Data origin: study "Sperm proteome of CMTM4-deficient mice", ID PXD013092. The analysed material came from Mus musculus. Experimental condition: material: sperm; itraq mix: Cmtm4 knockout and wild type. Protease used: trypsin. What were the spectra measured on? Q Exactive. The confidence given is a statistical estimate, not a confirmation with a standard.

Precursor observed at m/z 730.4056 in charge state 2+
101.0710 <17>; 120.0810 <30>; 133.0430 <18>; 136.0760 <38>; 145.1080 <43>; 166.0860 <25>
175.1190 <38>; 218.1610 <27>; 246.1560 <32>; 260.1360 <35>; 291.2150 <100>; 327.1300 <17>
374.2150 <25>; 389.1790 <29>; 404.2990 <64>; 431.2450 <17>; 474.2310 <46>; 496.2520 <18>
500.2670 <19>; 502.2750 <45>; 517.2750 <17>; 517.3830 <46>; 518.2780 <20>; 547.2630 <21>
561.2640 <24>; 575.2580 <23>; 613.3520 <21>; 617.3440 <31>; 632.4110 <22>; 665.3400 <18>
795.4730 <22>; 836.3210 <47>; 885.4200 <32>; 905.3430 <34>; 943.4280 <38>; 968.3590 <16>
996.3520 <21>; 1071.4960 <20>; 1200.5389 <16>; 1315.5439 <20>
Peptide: (itraq4)-TQQYYDILK(itraq4)
Posterior probability: 99%
Mods: an iTRAQ 4-plex tag on the N-terminus and an iTRAQ 4-plex tag on K9; Elemental formula: C62[13C]6H106N14[15N]2O19; Theoretical neutral mass: 1458.7962 Da; Error: +0.3 ppm; Matched intensity: 45%; Bonds covered: 8 of 8; Neutral mass: 1458.797 Da
Fragment annotation:
  291.2150 y(1)
  404.2990 y(2)
  517.3830 y(3)
  502.2750 b(3)
  145.1080 cleaved tag
  136.0760 immonium Y
  943.4280 b(6)
  246.1560 b(1)
  218.1610 a(1)
  374.2150 b(2)
  632.4110 y(4)
  795.4730 y(5)
  665.3400 b(4)
  101.0710 immonium Q